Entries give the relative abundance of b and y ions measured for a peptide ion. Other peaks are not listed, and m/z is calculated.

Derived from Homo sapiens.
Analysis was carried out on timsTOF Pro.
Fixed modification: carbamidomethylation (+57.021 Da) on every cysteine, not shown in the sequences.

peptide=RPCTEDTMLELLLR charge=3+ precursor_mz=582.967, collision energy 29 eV
• 254.161,13 "b2"
• 288.203,35 "y2"
• 401.287,74 "y3"
• 430.682,63 "b7 2+"
• 514.371,33 "y4"
• 515.240,30 "b4"
• 643.414,100 "y5"
• 644.282,33 "b5"
• 756.498,63 "y6"
• 759.309,28 "b6"
• 860.357,43 "b7"
• 887.538,36 "y7"
• 991.397,56 "b8"
• 1104.481,33 "b9"
• 1233.524,46 "b10"

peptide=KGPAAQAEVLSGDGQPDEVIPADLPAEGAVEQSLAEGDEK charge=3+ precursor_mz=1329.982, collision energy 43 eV
• 425.251,75 "b5"
• 448.204,18 "y4"
• 577.246,62 "y5"
• 624.346,27 "b7"
• 815.384,73 "y16 2+"
• 848.400,36 "y8"
• 871.926,89 "y17 2+"
• 925.450,100 "b19 2+"
• 981.992,79 "b20 2+"
• 1013.484,87 "y20 2+"
• 1180.092,83 "b24 2+"
• 1629.760,66 "y16"

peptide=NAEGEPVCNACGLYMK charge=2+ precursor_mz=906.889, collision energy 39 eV
• 315.130,32 "b3"
• 372.151,100 "b4"
• 441.217,69 "y3"
• 501.194,42 "b5"
• 611.322,20 "y5"
• 697.315,37 "b7"
• 771.353,22 "y6"
• 857.346,50 "b8"
• 956.433,40 "y8"
• 1116.464,47 "y9"
• 1215.532,28 "y10"
• 1312.585,15 "y11"
• 1498.649,28 "y13"

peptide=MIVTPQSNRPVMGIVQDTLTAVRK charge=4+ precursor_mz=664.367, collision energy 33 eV
• 245.132,9 "b2"
• 303.214,17 "y2"
• 344.200,20 "b3"
• 473.319,34 "y4"
• 516.296,37 "y9 2+"
• 565.830,36 "y10 2+"
• 574.367,66 "y5"
• 687.451,100 "y6"
• 706.363,35 "b13 2+"
• 788.499,36 "y7"
• 871.434,17 "b8"
• 876.468,16 "b16 2+"
• 903.526,25 "y8"
• 993.052,22 "y18 2+"
• 1031.584,25 "y9"
• 1057.081,54 "y19 2+"
• 1105.607,13 "y20 2+"
• 1130.653,15 "y10"

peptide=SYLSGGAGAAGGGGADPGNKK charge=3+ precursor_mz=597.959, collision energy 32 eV
• 329.680,57 "y6 2+"
• 446.272,29 "y4"
• 479.241,56 "y11 2+"
• 514.760,91 "y12 2+"
• 543.325,72 "y5"
• 578.789,100 "y14 2+"
• 614.307,69 "y15 2+"
• 642.818,27 "y16 2+"
• 671.329,49 "y17 2+"
• 693.320,35 "b8"
• 714.845,39 "y18 2+"
• 771.387,38 "y19 2+"
• 835.394,29 "b10"
• 843.432,25 "y9"
• 900.453,54 "y10"
• 957.475,40 "y11"
• 1028.512,26 "y12"